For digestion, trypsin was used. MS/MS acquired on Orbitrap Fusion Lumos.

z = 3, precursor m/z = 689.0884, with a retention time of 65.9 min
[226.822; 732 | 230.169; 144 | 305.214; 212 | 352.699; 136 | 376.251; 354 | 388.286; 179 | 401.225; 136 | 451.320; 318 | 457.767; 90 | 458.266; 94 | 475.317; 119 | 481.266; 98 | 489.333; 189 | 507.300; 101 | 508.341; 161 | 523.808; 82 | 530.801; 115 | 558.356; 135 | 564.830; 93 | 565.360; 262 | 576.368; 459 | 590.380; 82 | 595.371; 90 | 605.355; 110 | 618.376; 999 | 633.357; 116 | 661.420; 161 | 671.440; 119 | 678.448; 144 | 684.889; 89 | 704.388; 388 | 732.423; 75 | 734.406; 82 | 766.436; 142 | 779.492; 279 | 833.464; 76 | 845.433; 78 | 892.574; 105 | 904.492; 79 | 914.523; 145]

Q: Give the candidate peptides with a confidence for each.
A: VQGK(+304.21)DEVILTLNK(+304.21)
Conf.: 99%

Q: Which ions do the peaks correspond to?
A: 451.320 (y1), 565.360 (y2), 678.448 (y3), 779.492 (y4), 892.574 (y5), 481.266 (b6 2+), 530.801 (b7 2+), 661.420 (y3-NH3), 305.214 (intact tag)